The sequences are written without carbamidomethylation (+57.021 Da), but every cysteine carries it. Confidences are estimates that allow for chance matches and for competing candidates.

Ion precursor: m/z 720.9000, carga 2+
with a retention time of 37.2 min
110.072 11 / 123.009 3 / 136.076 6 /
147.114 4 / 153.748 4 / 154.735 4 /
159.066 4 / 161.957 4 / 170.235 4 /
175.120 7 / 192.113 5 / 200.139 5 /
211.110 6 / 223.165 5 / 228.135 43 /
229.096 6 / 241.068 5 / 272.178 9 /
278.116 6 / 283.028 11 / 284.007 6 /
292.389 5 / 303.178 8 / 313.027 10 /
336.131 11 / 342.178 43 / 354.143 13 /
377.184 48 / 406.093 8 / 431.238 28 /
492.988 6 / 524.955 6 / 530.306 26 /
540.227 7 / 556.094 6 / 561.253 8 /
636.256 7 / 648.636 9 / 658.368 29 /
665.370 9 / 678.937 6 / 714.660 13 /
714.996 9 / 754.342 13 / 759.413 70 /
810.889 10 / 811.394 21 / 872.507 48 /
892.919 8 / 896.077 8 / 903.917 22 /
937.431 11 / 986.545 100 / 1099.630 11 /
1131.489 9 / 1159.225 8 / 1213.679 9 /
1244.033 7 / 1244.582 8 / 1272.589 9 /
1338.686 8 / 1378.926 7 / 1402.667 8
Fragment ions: y1 (175.120), y2 (303.178), y3 (431.238), y4 (530.306), y5 (658.368), y6 (759.413), y7 (872.507), y8 (986.545), y9 (1099.630), y10 (1213.679), b2 (228.135), b3 (342.178), b2-NH3 (211.110), b6-NH3 (665.370), a2 (200.139), internal NN (229.096)
Top hit: LNNLNLTQVQQR
How sure: fairly confident
PTMs: none | Mass error: +0.7 ppm | Order taken from the database: L1-N2

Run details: Source species: Homo sapiens. Dissociation method: HCD.